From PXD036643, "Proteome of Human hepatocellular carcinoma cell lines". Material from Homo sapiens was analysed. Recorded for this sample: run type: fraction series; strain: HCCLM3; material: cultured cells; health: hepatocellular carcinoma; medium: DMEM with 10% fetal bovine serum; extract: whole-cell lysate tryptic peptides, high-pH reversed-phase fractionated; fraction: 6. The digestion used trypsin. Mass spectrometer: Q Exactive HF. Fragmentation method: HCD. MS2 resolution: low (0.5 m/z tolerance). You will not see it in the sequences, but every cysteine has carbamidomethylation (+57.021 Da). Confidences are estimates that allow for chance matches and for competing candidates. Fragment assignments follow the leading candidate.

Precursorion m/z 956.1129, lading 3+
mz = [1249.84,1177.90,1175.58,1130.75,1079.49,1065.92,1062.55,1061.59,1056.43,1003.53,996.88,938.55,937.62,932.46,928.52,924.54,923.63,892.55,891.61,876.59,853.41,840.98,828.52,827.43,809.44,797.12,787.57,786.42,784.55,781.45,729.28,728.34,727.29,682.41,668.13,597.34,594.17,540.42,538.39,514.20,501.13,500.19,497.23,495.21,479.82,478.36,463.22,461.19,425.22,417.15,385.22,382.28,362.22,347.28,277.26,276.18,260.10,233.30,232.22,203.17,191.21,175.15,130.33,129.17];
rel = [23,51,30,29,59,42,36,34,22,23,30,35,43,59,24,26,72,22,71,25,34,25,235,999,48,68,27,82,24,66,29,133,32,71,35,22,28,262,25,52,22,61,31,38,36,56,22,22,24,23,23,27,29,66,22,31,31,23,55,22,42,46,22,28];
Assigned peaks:
175.15,y1+ +R
786.42,y6+
1079.49,y8+ +HR
540.42,y8++
853.41,y13++
347.28,b3+ +AFQ
478.36,b4+ +M
1003.53,b8+
1061.59,y8-H2O+
461.19,b4-NH3+
191.21,a2+
787.57,y6+ 13C
Interpretation: AFQMQMHESALPWDDHRPQVTWR, probability 99%
PTMs: none; Error: -2.1 ppm; Share of listed intensity explained: 20%; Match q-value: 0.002; Protein's organism: Homo sapiens; Precursor neutral mass: 2865.317 Da; Termini: one end was not made by the enzyme; Order not fixed by the main ion series: A1-Q3, Q5-E8, S9-A10, L11-D15, H16-R17, P18-W22